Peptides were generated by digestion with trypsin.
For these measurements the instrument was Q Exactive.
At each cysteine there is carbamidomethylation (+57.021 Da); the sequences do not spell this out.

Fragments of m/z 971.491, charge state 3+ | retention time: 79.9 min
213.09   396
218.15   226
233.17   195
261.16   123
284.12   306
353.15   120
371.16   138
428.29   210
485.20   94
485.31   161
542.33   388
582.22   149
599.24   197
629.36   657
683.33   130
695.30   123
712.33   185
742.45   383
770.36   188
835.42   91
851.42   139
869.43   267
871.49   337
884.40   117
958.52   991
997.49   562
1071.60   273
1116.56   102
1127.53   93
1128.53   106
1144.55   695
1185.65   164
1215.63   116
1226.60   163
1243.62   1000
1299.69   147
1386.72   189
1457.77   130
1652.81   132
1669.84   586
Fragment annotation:
218.15: y2 +AK
428.29: y4 +PL
485.31: y5 +G
542.33: y6 +G
629.36: y7 +S
742.45: y8 +L
871.49: y9 +E
958.52: y10 +S
1071.60: y11 +L
1185.65: y12 +N
1299.69: y13 +N
1386.72: y14 +S
1457.77: y15 +A
1669.84: y17 +PD
835.42: y17^2
261.16: b2 +FL
683.33: b6
770.36: b7 +S
869.43: b8 +V
997.49: b9 +Q
1144.55: b10 +F
1243.62: b11 +V
1652.81: y17-NH3
851.42: b8-H2O
1127.53: b10-NH3
1226.60: b11-NH3
233.17: a2
1116.56: a10
1215.63: a11
213.09: internal-PD
284.12: internal-PDA
371.16: internal-PDAS
485.20: internal-PDASN
599.24: internal-PDASNN
1128.53: b10-NH3 M+1
Top candidate: FLNNGHSVQFVPDASNNLSELSGGPLAK
Posterior probability: 0.99
Other contenders: none
PTMs: none | Chemical formula: C128H198N36O42 | Share of listed intensity explained: 94% | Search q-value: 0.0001